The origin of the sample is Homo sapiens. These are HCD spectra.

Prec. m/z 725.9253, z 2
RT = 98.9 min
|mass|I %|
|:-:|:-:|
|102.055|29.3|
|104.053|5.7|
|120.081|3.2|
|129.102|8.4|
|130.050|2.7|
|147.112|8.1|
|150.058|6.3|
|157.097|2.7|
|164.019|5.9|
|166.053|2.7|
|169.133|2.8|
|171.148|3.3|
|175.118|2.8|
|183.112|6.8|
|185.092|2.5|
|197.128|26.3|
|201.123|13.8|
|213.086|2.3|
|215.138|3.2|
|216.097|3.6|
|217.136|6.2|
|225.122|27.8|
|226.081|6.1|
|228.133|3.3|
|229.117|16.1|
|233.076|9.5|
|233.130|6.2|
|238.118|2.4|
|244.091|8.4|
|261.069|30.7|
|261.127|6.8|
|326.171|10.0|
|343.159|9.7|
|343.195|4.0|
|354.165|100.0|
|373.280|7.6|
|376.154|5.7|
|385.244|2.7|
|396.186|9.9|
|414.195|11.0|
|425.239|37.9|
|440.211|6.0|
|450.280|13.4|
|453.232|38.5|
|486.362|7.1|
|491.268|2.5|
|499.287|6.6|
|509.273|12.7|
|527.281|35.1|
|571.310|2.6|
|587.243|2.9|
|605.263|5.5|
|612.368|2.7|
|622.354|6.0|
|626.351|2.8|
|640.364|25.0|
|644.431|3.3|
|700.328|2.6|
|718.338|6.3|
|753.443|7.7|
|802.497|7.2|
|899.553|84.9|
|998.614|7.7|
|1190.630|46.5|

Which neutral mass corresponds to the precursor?
Neutral mass: 1449.836 Da; formula: (m/z − 1.00728) × 2.

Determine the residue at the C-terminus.
Lysine, written K.

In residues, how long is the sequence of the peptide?
14 amino acid residues.

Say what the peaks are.
y1 +K (147.112), y3 +II (373.280), y4 +L (486.362), y6 +SA (644.431), y8 +SA (802.497), y9 +P (899.553), y9²⁺ (450.280), y10 +V (998.614), b2 +[-17.0265]-QI (225.122), b3 +E (354.165), b4 +V (453.232), y1-H2O (129.102), a2 (197.128), a3 (326.171), a4 (425.239), internal PS-CO (157.097), internal PS (185.092), internal EV-CO (201.123), internal EV (229.117), internal PSAS (343.159), internal ASAL (343.195), internal SALI (385.244), internal PSASA (414.195), internal PSASAL (527.281), immonium E (102.055)

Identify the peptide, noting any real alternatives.
[-17.0265]-QIEVVPSASALIIK, 99%

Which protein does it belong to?
Large ribosomal subunit protein uL11 (RPL12, P30050), residues 70 to 83.